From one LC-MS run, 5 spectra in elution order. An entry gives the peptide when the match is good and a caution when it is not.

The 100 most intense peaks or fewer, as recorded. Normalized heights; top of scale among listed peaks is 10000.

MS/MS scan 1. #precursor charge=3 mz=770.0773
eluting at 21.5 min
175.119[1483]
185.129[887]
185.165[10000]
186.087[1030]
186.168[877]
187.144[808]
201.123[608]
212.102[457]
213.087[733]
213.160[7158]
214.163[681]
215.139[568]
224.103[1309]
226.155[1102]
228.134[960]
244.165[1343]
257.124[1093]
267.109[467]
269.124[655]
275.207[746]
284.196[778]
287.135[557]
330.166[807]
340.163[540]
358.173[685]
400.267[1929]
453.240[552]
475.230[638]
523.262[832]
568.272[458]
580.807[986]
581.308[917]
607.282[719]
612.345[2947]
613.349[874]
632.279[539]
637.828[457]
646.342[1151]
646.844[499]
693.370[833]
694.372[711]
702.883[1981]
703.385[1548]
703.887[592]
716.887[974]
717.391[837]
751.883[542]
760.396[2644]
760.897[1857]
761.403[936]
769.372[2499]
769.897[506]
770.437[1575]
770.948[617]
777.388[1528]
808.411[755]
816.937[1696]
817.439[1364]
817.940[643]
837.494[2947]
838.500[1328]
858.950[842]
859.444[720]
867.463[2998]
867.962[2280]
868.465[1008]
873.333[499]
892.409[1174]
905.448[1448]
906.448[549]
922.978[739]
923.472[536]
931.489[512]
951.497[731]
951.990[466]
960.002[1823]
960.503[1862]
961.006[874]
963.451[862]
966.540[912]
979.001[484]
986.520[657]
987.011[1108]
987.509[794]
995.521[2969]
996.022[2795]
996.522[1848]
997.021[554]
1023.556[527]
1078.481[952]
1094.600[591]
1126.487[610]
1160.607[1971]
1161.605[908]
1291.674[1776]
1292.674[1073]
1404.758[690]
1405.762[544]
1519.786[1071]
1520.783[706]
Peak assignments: b15 2+ (867.463); b13 2+ (760.396); b15 2+ iso1 (867.962); b12 2+ (702.883); b13 2+ iso1 (760.897); b11 (1291.674); b14 2+ (816.937); b12 2+ iso1 (703.385); y1 (175.119); b14 2+ iso1 (817.439); b11 2+ (646.342); b11 iso1 (1292.674); b13 (1519.786); b15 2+ iso2 (868.465); b13 2+ iso2 (761.403); b15-NH3 2+ (858.950); b17-H2O 2+ (951.497); b15-NH3 2+ iso1 (859.444); b13 iso1 (1520.783); b12 (1404.758); b14 2+ iso2 (817.940); b12 2+ iso2 (703.887); b12 iso1 (1405.762); b13-NH3 2+ (751.883); b11 2+ iso1 (646.844); b11-NH3 2+ (637.828)
Putative peptide: LRNM[Oxidation]TDFRLAGLDITDATLR [0.90]

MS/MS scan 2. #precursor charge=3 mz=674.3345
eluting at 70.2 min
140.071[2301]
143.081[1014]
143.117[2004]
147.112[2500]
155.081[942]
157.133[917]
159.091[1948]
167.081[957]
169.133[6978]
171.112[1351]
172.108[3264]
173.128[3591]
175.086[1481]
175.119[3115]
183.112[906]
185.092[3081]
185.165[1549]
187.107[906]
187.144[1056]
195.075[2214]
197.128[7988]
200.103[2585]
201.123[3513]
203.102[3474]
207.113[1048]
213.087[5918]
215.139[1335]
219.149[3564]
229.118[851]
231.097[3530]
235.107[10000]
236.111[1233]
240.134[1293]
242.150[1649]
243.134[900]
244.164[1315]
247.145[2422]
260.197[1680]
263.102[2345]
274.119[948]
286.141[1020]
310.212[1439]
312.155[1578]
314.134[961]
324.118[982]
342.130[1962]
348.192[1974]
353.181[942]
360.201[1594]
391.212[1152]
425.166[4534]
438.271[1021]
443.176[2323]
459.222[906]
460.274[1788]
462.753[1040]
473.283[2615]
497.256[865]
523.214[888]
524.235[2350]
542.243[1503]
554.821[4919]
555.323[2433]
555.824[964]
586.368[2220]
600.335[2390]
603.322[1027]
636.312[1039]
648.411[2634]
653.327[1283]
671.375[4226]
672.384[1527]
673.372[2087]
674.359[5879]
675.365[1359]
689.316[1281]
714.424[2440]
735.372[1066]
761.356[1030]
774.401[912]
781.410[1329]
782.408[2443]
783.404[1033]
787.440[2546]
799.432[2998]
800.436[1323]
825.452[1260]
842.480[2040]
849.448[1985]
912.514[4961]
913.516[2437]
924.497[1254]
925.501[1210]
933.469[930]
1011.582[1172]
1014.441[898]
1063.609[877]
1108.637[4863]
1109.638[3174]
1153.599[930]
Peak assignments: y1 (175.119); y4 (473.283); y6 (714.424); y5 (586.368); y7 (842.480); y3 (360.201); y13 2+ (781.410); y7-NH3 (825.452); y10 2+ (603.322); b2 (143.081); b10-H2O (1014.441)
Putative peptide: AADDSKEVESFQQLLNAR [0.90]

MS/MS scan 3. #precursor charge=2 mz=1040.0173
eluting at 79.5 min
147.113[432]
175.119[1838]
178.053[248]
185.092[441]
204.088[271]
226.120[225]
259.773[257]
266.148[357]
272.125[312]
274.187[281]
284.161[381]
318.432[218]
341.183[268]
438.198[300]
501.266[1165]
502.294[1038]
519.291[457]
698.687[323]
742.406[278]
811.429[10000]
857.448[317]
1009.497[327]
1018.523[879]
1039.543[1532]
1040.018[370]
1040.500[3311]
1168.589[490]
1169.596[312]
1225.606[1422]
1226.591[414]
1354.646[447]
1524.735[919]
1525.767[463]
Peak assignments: y12 (1225.606); y5 (501.266); y15 (1524.735); y11 (1168.589); y13 (1354.646); y1 (147.113); int. VPS (284.161); p 2+ (1040.018); int. VPS-H2O (266.148); y8 (857.448); y11 iso1 (1169.596); b3 (272.125); b5-H2O (438.198); y7 (742.406); int. PSVG (341.183)
Putative peptide: GDVPSVGLEGPDVDLQGPEAK [0.90]

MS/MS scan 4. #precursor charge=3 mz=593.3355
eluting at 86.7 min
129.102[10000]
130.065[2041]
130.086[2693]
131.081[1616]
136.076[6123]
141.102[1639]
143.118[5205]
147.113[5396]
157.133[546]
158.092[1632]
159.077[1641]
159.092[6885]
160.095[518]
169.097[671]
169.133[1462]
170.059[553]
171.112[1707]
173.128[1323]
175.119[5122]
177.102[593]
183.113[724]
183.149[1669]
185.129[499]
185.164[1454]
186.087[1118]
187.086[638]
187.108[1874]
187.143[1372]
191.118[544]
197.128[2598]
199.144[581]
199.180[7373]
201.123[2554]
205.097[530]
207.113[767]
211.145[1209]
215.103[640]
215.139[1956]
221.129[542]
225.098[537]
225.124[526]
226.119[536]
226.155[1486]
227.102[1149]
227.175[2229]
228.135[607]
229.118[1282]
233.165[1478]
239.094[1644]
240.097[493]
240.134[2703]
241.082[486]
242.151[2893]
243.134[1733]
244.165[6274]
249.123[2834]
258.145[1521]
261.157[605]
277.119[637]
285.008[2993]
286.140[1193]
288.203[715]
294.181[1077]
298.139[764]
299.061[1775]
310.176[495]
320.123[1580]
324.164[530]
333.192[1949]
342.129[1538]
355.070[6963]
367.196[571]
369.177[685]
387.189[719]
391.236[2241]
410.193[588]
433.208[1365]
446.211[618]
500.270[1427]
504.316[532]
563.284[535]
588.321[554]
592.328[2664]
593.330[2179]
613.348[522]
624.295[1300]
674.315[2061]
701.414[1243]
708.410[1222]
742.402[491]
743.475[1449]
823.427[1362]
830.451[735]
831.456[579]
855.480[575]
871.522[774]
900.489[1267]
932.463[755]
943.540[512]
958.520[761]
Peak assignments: y1-H2O (129.102); a2 (199.180); y2 (244.165); y1 (147.113); y1-NH3 (130.086); y3 (391.236); b2 (227.175); y2-H2O (226.155); y7 (823.427); y6 (708.410); b7 (855.480); y4 (504.316); b5 (613.348)
Putative peptide: IIEKEIEVDGFLFPK with an M+1 precursor [0.90]

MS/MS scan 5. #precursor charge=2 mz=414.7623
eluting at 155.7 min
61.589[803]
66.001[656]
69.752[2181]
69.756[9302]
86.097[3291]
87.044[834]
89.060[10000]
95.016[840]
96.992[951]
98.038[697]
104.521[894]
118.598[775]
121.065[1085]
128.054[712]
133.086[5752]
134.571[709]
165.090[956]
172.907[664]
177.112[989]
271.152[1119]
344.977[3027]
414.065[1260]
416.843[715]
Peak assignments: imm L/I (86.097); b2 (271.152)
Putative peptide: NRAALRK [0.60]; other [0.40]

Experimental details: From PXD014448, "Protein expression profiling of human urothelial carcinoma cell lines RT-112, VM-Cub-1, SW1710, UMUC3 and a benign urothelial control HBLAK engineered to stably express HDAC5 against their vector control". Source organism: Homo sapiens. The study examines how stable lentiviral overexpression of HDAC5 changes the proteome of four urothelial carcinoma cell lines (RT112, VM-Cub-1, SW1710, UM-UC-3), each compared with its vector-only control. A benign immortalized urothelial cell line (HBLAK) with vector only was included as a non-cancerous reference. Cells lysed in urea/thiourea/CHAPS buffer, proteins stacked in acrylamide gel, in-gel trypsin digestion; label-free LC-MS on Ultimate 3000 RSLC with 2 h gradient and Q Exactive Plus, data-dependent top10; MaxQuant LFQ. The sample: strain: SW1710; material: cultured cells; genotype: HDAC5 overexpression (lentiviral); health: urothelial carcinoma; medium: DMEM GlutaMAX with 10% fetal calf serum. Digestion protease: trypsin. Frag. method: HCD.